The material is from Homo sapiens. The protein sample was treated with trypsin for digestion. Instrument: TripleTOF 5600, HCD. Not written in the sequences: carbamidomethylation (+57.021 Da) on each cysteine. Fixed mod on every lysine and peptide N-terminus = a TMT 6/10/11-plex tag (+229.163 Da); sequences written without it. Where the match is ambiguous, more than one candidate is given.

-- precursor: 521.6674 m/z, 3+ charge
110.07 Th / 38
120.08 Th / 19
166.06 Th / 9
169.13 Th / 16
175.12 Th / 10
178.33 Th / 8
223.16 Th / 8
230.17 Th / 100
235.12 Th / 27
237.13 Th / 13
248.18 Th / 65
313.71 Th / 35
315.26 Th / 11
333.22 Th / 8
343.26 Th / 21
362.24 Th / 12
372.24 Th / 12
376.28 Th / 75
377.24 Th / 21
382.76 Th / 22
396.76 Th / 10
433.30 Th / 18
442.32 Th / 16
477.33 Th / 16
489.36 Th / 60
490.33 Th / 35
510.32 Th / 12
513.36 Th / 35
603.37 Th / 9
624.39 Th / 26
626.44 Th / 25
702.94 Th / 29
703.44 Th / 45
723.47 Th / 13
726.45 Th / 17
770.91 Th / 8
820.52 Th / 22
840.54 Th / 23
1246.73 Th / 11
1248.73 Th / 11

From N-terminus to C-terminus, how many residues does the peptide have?
It contains 9 residues.

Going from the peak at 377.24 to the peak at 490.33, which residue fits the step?
Delta = 113.09; match: leucine or isoleucine (L/I) (residue mass 113.08).

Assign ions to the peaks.
376.28,y1
477.33,y2
624.39,y3
723.47,y4
820.52,y5
377.24,b1
490.33,b2
372.24,b4(2+)
840.54,b5
726.45,b4-NH3
120.08,imm F
230.17,tag ion

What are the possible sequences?
FLPRPVFTK (very strong, 99%)

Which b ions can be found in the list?
b1, b2, b4 and b5.

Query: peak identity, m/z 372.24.
m/z 372.24 is labelled b4(2+), which refers to the first 4 residues (FLPR), charge 2+.

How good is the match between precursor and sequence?
The deviation from the calculated m/z of 521.6656 is +3.4 ppm.